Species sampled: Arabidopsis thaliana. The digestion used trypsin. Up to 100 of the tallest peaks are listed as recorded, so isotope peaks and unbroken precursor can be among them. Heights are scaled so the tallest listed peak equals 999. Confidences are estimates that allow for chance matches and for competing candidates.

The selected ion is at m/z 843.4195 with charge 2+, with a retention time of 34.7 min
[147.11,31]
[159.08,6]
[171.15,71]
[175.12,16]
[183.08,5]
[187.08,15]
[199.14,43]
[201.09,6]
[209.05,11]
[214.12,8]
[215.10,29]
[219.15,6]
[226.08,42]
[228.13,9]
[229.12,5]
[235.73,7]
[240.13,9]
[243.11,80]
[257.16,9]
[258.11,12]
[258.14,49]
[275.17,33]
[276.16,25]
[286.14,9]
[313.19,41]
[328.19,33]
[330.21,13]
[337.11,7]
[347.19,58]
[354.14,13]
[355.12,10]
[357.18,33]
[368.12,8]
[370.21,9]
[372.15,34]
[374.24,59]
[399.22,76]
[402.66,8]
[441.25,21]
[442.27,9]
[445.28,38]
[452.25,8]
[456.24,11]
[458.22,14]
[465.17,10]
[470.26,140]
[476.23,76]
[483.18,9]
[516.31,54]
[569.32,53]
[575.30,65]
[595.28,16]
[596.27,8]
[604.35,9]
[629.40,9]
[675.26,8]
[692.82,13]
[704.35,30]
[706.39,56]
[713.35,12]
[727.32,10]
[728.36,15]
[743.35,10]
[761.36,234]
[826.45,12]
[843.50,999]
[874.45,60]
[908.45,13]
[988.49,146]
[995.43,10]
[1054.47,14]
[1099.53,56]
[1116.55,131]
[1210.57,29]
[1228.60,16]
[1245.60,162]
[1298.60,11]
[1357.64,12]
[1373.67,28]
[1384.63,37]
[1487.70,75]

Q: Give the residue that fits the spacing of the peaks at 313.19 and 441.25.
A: Delta = 128.06; match: glutamine (Q) (residue mass 128.06).

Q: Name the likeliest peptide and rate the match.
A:
1. VVNQEQNLGEVEAEK, confident, 99%

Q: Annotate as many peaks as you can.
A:
mz,ion
147.11,y1
171.15,a2
183.08,EA-H2O internal
199.14,b2
201.09,EA internal
214.12,VN internal
228.13,NL internal
229.12,EV internal
243.11,NQ internal
258.11,QE internal
258.14,y2-H2O
276.16,y2
286.14,GEV internal
313.19,b3
347.19,y3
354.14,NQE-H2O internal
372.15,NQE internal
399.22,LGEV internal
441.25,b4
458.22,y4-H2O
476.23,y4
575.30,y5
704.35,y6
743.35,y7-H2O
761.36,y7
874.45,y8
908.45,b8-NH3
988.49,y9
1099.53,y10-NH3
1116.55,y10
1245.60,y11
1373.67,y12
1487.70,y13

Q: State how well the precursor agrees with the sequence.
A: Against the calculated m/z of 843.4207, the error is -1.4 ppm.

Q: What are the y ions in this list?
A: y1, y2, y3, y4, y5, y6, y7, y8, y9, y10, y11, y12 and y13.

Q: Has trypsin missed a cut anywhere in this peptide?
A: Zero.

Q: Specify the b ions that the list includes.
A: b2, b3 and b4.